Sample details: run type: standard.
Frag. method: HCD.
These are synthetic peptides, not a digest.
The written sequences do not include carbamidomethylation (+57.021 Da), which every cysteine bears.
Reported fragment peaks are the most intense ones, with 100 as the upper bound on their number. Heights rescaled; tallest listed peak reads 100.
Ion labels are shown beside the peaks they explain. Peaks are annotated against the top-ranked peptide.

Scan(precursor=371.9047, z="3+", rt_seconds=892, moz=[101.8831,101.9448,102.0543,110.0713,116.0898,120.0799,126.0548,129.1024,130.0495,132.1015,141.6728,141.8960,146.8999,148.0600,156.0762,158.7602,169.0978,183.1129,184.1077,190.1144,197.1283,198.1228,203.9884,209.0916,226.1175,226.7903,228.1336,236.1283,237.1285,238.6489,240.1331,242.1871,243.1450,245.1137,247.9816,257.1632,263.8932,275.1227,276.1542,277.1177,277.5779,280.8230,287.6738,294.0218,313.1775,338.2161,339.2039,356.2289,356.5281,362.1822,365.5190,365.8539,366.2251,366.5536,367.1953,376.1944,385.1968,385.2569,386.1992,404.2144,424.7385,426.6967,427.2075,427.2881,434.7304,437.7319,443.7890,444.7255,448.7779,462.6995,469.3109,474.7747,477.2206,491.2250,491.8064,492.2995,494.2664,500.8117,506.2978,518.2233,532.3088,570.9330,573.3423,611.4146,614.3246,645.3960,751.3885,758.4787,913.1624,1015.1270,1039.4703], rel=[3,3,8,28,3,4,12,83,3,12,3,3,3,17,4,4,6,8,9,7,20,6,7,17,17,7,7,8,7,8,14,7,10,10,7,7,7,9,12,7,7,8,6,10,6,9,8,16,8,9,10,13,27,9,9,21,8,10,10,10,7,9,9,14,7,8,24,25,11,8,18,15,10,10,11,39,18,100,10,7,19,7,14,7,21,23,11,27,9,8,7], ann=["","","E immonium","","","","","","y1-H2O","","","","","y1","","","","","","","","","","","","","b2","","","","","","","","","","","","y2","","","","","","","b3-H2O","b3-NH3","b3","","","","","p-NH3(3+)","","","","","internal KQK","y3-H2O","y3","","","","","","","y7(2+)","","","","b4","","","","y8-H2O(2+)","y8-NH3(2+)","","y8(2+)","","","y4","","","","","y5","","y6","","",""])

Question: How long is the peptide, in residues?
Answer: 9 amino acid residues.

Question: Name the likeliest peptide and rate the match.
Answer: INKLLKQKE
Confidence in the match: 99%
Not ruled out: -